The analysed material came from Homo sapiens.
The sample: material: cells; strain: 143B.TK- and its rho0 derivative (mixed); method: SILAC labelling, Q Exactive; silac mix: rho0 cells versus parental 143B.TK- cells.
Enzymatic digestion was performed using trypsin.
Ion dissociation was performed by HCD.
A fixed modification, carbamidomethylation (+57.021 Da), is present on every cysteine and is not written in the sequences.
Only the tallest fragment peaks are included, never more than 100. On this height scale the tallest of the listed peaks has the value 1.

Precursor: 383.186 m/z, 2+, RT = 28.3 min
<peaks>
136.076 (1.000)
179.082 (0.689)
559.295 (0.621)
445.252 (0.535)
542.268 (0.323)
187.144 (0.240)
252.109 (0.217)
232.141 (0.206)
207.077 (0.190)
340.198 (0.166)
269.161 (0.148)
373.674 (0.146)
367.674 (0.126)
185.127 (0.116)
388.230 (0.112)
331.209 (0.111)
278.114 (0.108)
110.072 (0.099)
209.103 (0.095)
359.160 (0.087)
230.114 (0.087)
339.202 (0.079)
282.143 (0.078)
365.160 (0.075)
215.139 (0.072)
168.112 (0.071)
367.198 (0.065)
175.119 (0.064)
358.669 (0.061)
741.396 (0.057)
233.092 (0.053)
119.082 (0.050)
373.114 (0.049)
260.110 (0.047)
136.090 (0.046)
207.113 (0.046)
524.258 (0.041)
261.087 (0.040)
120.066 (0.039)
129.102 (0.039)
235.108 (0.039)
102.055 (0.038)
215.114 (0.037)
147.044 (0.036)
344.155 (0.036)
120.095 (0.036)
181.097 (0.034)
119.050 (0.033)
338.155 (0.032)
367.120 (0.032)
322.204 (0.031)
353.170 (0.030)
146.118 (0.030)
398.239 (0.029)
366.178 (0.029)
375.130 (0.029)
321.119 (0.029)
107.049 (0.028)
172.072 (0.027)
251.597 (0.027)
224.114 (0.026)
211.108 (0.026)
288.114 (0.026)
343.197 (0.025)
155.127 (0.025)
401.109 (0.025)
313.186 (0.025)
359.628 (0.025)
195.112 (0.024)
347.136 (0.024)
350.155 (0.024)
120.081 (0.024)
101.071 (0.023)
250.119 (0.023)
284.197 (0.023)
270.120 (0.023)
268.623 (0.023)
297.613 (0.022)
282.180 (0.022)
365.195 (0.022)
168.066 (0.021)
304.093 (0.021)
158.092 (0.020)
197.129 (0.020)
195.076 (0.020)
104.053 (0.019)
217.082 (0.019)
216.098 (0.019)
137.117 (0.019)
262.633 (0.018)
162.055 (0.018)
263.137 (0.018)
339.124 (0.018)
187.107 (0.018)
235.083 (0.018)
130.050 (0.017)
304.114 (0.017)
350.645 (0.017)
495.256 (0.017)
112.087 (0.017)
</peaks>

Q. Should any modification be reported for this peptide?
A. Yes, the peptide has carbamylation on the N-terminus.

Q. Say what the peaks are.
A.
175.119 y1
232.141 y2
331.209 y3
388.230 y4
445.252 y5
559.295 y6
207.077 b1
321.119 b2
158.092 y1-17
215.114 y2-17
542.268 y6-17
304.093 b2-17
179.082 a1
172.072 int NG
112.087 immonium R-17
136.076 immonium Y

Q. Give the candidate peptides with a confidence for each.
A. (carb)-YNGGVGR [0.99]

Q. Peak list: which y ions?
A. y1, y2, y3, y4, y5 and y6.

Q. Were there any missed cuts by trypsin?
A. There are none.

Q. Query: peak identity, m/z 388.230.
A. The peak at m/z 388.230 is assigned to y4, which represents the last 4 residues (GVGR), charge 1+.

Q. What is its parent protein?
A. Large ribosomal subunit protein uL22 (RPL17, P18621), residues 63 to 69.